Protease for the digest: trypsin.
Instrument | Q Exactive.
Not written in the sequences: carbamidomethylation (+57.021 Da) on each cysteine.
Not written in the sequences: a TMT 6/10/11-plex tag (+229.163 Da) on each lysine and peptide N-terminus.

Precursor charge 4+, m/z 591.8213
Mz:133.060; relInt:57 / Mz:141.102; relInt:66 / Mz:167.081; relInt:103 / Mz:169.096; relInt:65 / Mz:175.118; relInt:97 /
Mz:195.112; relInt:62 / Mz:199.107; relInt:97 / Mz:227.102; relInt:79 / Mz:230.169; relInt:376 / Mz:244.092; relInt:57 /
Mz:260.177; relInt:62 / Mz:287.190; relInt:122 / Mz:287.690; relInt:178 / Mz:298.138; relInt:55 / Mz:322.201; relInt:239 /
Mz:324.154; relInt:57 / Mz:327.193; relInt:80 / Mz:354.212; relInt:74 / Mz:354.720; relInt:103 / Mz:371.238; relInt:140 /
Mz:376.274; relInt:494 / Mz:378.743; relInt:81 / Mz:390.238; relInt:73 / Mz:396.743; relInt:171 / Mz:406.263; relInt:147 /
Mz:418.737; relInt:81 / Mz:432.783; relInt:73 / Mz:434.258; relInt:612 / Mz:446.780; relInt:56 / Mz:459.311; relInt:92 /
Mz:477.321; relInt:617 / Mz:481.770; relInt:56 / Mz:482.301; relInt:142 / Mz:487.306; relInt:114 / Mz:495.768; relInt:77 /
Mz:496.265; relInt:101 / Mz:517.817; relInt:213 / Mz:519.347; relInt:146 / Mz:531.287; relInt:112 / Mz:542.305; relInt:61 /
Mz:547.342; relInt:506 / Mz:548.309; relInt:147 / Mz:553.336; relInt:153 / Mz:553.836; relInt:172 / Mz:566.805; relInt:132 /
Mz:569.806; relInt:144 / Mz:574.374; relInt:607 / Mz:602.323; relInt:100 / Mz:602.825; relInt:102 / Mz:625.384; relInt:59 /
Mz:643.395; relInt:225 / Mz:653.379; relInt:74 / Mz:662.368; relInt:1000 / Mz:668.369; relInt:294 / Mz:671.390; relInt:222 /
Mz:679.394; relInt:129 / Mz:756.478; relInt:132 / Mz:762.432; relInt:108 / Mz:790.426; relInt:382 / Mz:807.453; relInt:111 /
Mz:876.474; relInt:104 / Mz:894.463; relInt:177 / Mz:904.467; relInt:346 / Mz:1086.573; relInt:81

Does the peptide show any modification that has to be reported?
Yes; phosphorylation on S5.

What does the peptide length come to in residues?
Peptide length = 21 residues.

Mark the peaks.
175.118 y1 +R, 371.238 y3 +PV, 668.369 y6 +PAE, 894.463 y8 +PE, 496.265 y9^2 +P, 495.768 b7^2, 531.287 b8^2 +A, 566.805 b9^2 +A, 602.323 b10^2 +A, 354.212 y3-17, 354.720 b5-98^2, 390.238 b6-98^2, 446.780 b7-98^2, 482.301 b8-98^2, 517.817 b9-98^2, 553.336 b10-98^2, 1086.573 b20-18^2, 230.169 intact tag, 553.836 b10-98^2 isotope, 602.825 b10^2 isotope

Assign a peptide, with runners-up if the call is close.
VRPGS(+79.97)ALAAAVAPPEPAEPVR
How sure: secure

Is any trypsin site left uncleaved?
It has none.